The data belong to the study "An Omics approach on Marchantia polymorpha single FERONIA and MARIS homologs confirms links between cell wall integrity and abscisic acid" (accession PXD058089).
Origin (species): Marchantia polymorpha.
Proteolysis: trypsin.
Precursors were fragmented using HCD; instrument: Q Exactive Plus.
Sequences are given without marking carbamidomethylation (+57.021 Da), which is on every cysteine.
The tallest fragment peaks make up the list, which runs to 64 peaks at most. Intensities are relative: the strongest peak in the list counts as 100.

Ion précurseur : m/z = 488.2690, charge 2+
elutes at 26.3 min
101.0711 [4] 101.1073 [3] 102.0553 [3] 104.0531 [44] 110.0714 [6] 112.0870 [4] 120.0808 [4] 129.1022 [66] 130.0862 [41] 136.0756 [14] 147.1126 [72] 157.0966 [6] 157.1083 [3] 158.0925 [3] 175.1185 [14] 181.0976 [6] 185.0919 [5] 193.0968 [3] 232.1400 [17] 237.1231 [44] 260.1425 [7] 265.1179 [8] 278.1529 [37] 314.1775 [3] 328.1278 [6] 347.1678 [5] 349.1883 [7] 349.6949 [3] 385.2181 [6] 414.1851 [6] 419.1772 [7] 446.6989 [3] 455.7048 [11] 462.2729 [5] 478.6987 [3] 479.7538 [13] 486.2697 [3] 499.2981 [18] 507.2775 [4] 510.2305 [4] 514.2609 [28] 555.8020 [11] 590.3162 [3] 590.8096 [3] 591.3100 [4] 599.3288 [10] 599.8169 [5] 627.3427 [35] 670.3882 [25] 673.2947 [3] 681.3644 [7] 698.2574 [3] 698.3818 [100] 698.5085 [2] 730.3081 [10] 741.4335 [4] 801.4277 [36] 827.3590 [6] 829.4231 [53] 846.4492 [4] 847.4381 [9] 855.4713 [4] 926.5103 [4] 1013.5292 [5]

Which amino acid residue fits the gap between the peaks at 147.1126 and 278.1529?
Gap 131.0403: methionine (M), residue mass 131.0405.

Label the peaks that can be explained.
* 147.1126 = y1
* 278.1529 = y2
* 349.1883 = y3
* 462.2729 = y4
* 591.3100 = y5
* 385.2181 = b3
* 514.2609 = b4
* 627.3427 = b5
* 314.1775 = b5 2+
* 698.3818 = b6
* 349.6949 = b6 2+
* 829.4231 = b7
* 129.1022 = y1-H2O
* 130.0862 = y1-NH3
* 260.1425 = y2-H2O
* 486.2697 = a4
* 670.3882 = a6
* 801.4277 = a7
* 479.7538 = precursor-NH3 2+
* 101.1073 = imm. K
* 102.0553 = imm. E
* 104.0531 = imm. M
* 112.0870 = imm. R-NH3

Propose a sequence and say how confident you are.
RVEELAMK
Confidence: 0.99

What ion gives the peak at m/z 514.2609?
The m/z 514.2609 peak is b4, meaning the first 4 residues (RVEE), charge 1+.

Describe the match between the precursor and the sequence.
The computed m/z is 488.2682; the error is therefore +1.6 ppm.

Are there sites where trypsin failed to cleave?
Uncut after R1; total 1.